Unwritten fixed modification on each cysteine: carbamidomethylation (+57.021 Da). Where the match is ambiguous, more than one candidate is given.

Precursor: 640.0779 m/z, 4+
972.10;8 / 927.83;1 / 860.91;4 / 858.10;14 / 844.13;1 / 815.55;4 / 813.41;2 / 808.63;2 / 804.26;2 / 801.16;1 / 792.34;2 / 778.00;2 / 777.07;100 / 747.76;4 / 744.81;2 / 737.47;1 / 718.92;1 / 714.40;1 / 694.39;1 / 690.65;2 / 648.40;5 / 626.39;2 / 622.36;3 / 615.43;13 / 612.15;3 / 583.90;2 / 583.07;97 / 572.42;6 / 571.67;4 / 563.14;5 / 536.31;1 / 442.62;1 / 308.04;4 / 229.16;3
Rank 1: LDPYWLYHLYDK[Label:13C(6)15N(2)]DIVPFEGR[Label:13C(6)15N(4)]
Certainty: strong
Formula: C111[13C]12H171N21[15N]6O32; Calculated monoisotopic mass: 2556.2808 Da; Cleavages seen: 5 of 19; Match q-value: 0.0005
Explained peaks:
y18+++ 777.07
y5 615.43
b15++ 972.10
y19+++ 815.55
b2 229.16
y13++ 804.26
y17+++ 744.81

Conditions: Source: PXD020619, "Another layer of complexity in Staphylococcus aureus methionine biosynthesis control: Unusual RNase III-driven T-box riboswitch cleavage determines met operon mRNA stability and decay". Source organism: Staphylococcus aureus subsp. aureus str. Newman. Conditions of this sample: strain: Newman; material: cells; medium: chemically defined medium without methionine; treatment: methionine addition after methionine deprivation; dose: 10 mM methionine. Enzymatic digestion was performed using trypsin. Low-resolution MS/MS; allow 0.5 m/z on fragment masses.